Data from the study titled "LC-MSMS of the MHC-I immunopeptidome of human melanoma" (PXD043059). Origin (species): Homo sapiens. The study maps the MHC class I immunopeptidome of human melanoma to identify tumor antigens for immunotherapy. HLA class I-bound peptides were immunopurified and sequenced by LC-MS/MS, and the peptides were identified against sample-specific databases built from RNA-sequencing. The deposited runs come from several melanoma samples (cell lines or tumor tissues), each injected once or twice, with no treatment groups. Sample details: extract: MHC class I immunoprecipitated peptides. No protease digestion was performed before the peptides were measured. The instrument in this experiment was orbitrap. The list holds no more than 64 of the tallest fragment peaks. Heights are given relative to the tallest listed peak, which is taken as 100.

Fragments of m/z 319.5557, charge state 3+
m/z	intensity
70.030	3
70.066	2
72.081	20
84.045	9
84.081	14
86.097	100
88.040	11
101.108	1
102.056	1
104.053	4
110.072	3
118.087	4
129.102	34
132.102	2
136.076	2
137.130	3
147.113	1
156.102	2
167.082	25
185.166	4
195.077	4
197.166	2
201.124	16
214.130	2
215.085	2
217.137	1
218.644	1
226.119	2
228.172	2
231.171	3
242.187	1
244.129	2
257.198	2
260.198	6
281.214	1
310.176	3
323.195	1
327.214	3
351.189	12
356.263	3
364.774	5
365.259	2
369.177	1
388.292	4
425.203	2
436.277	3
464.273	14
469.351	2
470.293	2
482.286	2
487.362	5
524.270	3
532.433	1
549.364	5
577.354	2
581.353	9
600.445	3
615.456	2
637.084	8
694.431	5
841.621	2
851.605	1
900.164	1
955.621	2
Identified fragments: 132.102 y1, 260.198 y2, 388.292 y3, 487.362 y4, 600.445 y5, 364.774 y6^2, 841.621 y7, 281.214 y7^3, 470.293 b4, 242.187 y2-18, 469.351 y4-18, 356.263 y6-17^2, 88.040 a1, 201.124 a2, 228.172 int. VK, 257.198 int. KK, 72.081 imm. V, 84.081 imm. K-17, 86.097 imm. L/I, 101.108 imm. K
Potential peptides: {"DIKIVKKL": "95%"}
Formula: C45H85N11O11
Monoisotopic mass: 955.6430 Da
Intensity explained: 50%
Bonds covered: 7 of 7
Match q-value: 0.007
Protein match: T-complex protein 1 subunit delta (CCT4, P50991)
Protein's organism: Homo sapiens
Order not fixed by the main ion series: none